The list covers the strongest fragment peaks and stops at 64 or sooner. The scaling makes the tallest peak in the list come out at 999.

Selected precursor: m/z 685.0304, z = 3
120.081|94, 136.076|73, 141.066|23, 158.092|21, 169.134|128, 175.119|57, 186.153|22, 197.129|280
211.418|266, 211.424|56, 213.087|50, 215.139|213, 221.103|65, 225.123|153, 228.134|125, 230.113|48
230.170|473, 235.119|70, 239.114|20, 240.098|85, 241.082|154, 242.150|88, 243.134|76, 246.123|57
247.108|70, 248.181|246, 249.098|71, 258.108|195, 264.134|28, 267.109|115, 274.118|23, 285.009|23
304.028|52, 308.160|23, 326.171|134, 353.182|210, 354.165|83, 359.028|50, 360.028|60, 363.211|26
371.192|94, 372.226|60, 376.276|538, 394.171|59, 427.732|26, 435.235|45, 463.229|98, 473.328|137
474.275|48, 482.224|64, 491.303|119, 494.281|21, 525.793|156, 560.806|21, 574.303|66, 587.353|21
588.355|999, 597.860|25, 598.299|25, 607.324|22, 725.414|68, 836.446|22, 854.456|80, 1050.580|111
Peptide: ELQELVQYPVEHPDK[TMT6plex]
Confidence: firm, 99%
Competing matches: none found
Formula: C90[13C]4H146N21[15N]O29
Error: -1.8 ppm
Matched intensity: 74%
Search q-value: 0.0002
Protein: Transitional endoplasmic reticulum ATPase (Vcp, Q01853)
Protein's organism: Mus musculus
Order not shown by the fragments: E1-L2, E4-Q7, P9-V10
Fragment ions: y1 = 376.276, y2 = 491.303, y3 = 588.355, y4 = 725.414, y4^2+ = 363.211, y5 = 854.456, y5^2+ = 427.732, y7 = 1050.580, y7^2+ = 525.793, y8^2+ = 607.324, b2 = 243.134, b3 = 371.192, y2-NH3 = 474.275, y5-H2O = 836.446, b2-H2O = 225.123, b3-H2O = 353.182, b3-NH3 = 354.165, b4-H2O = 482.224, a2 = 215.139, int PV-CO = 169.134, int PV = 197.129, int PD = 213.087, int VQ = 228.134, int QE-CO = 230.113, int HP = 235.119, int EH-CO = 239.114, int QE-H2O = 240.098, int LQ = 242.150, int EH-H2O = 249.098, int QE = 258.108, int EH = 267.109, int PVE-H2O = 308.160, int PVE = 326.171, int PVEH = 463.229, imm. Y = 136.076, cleaved tag = 230.170

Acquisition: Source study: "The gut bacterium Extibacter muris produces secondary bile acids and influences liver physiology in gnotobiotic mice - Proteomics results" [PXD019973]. The sample was prepared from Mus musculus. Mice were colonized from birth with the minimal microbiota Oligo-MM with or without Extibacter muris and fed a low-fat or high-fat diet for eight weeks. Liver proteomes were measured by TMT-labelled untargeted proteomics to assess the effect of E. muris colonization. Experimental condition: material: liver. The digestion used trypsin. Instrument of acquisition: Q Exactive HF.